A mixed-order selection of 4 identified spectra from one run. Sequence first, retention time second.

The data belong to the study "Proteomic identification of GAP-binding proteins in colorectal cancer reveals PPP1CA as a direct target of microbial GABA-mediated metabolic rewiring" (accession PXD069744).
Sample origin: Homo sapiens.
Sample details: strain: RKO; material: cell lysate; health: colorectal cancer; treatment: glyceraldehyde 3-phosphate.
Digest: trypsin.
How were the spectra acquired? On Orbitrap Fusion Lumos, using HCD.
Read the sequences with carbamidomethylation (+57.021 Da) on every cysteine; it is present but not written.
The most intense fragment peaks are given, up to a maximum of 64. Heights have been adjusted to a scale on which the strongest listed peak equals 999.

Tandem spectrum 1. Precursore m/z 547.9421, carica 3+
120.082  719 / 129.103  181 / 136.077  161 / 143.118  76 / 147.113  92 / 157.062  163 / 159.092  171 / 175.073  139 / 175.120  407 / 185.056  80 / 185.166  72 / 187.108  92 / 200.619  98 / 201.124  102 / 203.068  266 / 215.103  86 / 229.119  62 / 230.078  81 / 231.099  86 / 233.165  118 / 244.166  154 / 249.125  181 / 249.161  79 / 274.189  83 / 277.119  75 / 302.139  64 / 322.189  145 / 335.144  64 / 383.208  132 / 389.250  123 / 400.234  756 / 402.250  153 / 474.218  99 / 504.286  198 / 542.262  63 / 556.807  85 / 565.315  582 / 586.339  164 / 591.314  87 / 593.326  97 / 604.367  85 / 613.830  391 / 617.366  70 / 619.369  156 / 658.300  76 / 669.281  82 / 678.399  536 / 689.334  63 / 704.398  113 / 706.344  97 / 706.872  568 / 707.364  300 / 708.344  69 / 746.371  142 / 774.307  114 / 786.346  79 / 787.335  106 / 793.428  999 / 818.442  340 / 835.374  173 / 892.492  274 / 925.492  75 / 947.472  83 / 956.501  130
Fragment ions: {"175.12": "y1 +R", "400.23": "y4 +PGA", "200.62": "y4^2", "586.34": "y6 +SV", "746.37": "y7 +C", "956.50": "y9 +PI", "556.81": "y10^2 +R", "613.83": "y11^2 +N", "706.87": "y12^2 +W", "230.08": "b2 +DN", "383.21": "y4-NH3", "669.28": "b5-NH3", "335.14": "b5-NH3^2", "542.26": "precursor-NH3^3", "159.09": "imm W"}
Proposed sequence: DNWNRPICSVPGAR
Confidence: very strong
Probably co-isolated: SDVDLYQVR/2 at m/z 547.78, with b2 203.07, y2 274.19, b3 302.14, y3 402.25, y4 565.32, y5 678.40, y6 793.43, y7 892.49
RT (min): 48.8

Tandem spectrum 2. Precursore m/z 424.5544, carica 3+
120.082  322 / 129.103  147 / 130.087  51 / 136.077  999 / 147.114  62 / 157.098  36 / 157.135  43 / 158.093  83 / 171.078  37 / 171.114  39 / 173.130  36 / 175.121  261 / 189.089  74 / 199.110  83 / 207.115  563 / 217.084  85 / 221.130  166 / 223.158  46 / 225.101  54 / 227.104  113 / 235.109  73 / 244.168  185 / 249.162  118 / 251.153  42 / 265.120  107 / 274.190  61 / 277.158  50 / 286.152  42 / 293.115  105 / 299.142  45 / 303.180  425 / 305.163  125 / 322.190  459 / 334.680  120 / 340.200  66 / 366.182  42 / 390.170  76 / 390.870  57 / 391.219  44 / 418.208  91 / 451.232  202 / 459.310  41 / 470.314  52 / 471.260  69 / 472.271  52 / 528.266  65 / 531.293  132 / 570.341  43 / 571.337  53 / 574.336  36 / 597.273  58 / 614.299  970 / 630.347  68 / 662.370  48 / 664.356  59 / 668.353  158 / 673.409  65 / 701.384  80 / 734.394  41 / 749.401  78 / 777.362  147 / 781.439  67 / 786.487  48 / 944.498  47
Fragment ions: {"175.12": "y1 +R", "303.18": "y2 +Q", "418.21": "y3 +D", "531.29": "y4 +I", "668.35": "y5 +H", "334.68": "y5^2", "781.44": "y6 +L", "391.22": "y6^2", "944.50": "y7 +Y", "390.87": "y9^3 +PE", "199.11": "b2 +TP", "158.09": "y1-NH3", "286.15": "y2-NH3", "528.27": "y8-H2O^2", "171.11": "a2", "366.18": "HID internal", "390.17": "PEY internal", "136.08": "imm Y"}
Proposed sequence: TPEYLHIDQR
Confidence: very strong
RT (min): 44.1

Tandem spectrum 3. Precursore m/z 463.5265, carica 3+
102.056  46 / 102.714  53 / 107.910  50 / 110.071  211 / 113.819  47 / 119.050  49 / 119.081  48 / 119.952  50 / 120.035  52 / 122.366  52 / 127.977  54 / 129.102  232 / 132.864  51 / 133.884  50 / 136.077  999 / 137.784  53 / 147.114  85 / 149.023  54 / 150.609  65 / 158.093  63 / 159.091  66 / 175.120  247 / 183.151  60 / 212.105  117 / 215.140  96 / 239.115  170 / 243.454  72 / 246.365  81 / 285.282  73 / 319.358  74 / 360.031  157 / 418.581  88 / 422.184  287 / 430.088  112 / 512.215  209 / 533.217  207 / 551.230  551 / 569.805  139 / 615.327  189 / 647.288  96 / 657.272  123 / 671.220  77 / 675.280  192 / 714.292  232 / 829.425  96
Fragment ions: {"175.12": "y1 +R", "422.18": "y3 +CS", "551.23": "y4 +E", "714.29": "y5 +Y", "239.12": "b2 +TH", "512.22": "b5 +GSE", "675.28": "b6 +Y", "158.09": "y1-NH3", "533.22": "y4-H2O", "657.27": "b6-H2O", "102.06": "imm E", "110.07": "imm H", "136.08": "imm Y"}
Proposed sequence: THGSEYYECSR
Confidence: very strong
RT (min): 17.9

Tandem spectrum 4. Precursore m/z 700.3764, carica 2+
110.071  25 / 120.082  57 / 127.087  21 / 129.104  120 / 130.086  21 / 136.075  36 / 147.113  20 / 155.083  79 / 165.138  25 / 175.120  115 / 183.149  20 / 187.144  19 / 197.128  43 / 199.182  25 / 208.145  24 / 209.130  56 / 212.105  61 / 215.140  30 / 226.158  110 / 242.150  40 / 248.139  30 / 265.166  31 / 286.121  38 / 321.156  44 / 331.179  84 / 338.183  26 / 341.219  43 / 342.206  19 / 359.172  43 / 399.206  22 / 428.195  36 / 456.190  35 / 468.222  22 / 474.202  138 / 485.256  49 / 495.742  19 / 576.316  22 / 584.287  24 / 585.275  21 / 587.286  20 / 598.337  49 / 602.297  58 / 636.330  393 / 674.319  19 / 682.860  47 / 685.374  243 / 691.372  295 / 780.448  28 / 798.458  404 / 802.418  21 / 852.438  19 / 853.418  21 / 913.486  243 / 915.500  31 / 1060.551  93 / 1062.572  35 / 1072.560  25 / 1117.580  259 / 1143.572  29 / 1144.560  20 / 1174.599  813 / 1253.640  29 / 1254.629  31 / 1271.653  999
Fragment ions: {"175.12": "y1 +R", "338.18": "y2 +Y", "485.26": "y3 +F", "598.34": "y4 +L", "685.37": "y5 +S", "798.46": "y6 +I", "913.49": "y7 +D", "1060.55": "y8 +F", "1117.58": "y9 +G", "1174.60": "y10 +G", "1271.65": "y11 +P", "636.33": "y11^2", "226.16": "b2 +KP", "602.30": "b6", "802.42": "b8 +IS", "915.50": "b9 +L", "1062.57": "b10 +F", "321.16": "y2-NH3", "780.45": "y6-H2O", "1253.64": "y11-H2O", "1254.63": "y11-NH3", "208.15": "b2-H2O", "209.13": "b2-NH3", "265.17": "b3-H2O", "584.29": "b6-H2O", "585.28": "b6-NH3", "691.37": "precursor-H2O^2", "127.09": "PG-CO internal", "155.08": "PG internal", "212.11": "PGG internal", "359.17": "PGGF internal", "474.20": "PGGFD internal", "587.29": "PGGFDI internal", "120.08": "imm F", "136.08": "imm Y"}
Proposed sequence: KPGGFDISLFYR
Confidence: very strong
RT (min): 57.0